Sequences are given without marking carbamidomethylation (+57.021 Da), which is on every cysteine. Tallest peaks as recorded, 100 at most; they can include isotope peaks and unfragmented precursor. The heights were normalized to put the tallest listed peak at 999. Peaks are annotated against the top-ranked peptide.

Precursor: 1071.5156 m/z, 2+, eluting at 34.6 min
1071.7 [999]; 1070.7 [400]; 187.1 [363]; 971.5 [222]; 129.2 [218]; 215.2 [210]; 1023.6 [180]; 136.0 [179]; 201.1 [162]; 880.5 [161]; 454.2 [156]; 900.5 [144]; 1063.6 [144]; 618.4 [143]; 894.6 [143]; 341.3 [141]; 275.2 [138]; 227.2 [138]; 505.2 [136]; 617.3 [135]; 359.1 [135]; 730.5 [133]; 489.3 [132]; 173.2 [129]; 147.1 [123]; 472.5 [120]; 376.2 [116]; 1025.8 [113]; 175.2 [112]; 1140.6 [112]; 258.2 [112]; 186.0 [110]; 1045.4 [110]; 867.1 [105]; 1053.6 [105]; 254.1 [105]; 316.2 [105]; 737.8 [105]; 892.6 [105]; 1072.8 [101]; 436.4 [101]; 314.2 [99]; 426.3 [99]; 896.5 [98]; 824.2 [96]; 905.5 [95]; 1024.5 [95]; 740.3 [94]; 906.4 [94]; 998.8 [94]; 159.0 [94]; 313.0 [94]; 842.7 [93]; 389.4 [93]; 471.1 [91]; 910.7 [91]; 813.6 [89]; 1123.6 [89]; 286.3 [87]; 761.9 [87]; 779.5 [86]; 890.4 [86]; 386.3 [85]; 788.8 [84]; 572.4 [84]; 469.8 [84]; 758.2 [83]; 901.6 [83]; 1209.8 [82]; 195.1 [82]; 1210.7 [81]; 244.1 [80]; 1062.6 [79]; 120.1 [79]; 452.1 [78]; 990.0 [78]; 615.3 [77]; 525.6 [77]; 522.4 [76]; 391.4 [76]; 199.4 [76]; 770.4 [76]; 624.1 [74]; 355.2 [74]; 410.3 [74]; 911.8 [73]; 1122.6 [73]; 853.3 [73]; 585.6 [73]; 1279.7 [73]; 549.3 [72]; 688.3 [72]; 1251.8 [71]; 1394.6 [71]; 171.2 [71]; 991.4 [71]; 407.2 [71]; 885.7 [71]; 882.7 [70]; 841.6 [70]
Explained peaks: y16^2 = 971.5; y1-H2O = 129.2; b2 = 201.1; b5-H2O = 454.2; b4-H2O = 341.3; b4 = 359.1; a2 = 173.2; y1 = 147.1; b5 = 472.5; y9 = 1140.6; b3 = 258.2; y14^2 = 892.6; y6 = 779.5; precursor-H2O^2 = 1062.6; immonium F = 120.1; y4 = 522.4; y3 = 407.2
What it could be:
1. SIGTLICEQNCSEKDFLK, very strong
Chemical formula: C90H148N24O32S2; Monoisotopic mass: 2141.0133 Da; Error: +1.6 ppm; Intensity explained: 18%; Cleavages seen: 9 of 17; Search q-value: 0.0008; Source protein: Bifunctional aspartokinase/homoserine dehydrogenase (thrA, P57290); Location: 291-308; Neutral mass: 2141.017 Da; Stretches of unproven order: S1-I2, I6-Q9, N10-S12, E13-K14, F16-L17

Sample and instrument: The sample is from Buchnera aphidicola str. APS (Acyrthosiphon pisum). Experimental condition: strain: APS (symbiont of Acyrthosiphon pisum); material: Buchnera cells isolated from pea aphids; host: Acyrthosiphon pisum line LSR1, 4th instar. The enzyme used for digestion was trypsin. Spectra from Orbitrap Fusion. Fragment masses are of low resolution, good to about 0.5 m/z.